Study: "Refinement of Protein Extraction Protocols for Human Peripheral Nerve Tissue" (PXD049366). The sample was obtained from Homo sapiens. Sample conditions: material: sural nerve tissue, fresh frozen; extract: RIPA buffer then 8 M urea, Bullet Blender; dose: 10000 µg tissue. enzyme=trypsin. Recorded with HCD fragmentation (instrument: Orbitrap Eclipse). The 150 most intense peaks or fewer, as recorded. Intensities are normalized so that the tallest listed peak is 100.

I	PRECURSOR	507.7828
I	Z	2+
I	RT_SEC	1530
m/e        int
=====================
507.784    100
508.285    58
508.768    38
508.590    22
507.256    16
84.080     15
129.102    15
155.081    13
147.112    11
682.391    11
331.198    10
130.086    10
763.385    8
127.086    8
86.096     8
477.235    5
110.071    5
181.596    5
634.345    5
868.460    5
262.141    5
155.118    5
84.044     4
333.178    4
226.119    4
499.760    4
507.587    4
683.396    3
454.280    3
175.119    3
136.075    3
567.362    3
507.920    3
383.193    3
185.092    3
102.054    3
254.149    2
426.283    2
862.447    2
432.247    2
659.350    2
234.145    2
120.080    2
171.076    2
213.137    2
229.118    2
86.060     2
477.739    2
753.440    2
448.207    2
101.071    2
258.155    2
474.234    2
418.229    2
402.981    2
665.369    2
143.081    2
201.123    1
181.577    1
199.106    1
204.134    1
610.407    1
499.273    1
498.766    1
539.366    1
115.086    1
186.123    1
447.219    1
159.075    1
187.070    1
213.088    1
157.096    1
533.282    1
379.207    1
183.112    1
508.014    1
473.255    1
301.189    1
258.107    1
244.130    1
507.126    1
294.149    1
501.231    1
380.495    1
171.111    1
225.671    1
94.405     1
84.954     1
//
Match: RTPVIDADK
Probability: 0.99
Also possible: none
Chemical formula: C43H75N13O15; Theoretical neutral mass: 1013.5506 Da; Share of listed intensity explained: 53%; Cleavages seen: 6 of 8; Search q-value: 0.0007; Protein match: Cytoplasmic dynein 1 heavy chain 1 (DYNC1H1, Q14204); Position in protein: 121-129
Marked peaks: 84.080 imm. K-NH3; 86.096 imm. L/I; 129.102 y1-H2O; 130.086 y1-NH3; 147.112 y1; 244.130 y2-H2O; 258.155 b2; 262.141 y2; 333.178 y3; 379.207 y7^2; 426.283 a4; 448.207 y4; 454.280 b4; 499.273 precursor-NH3^2; 507.784 precursor^2; 508.285 precursor^2 13C; 539.366 a5; 567.362 b5; 665.369 b6-NH3; 682.391 b6; 683.396 b6 13C; 753.440 b7; 868.460 b8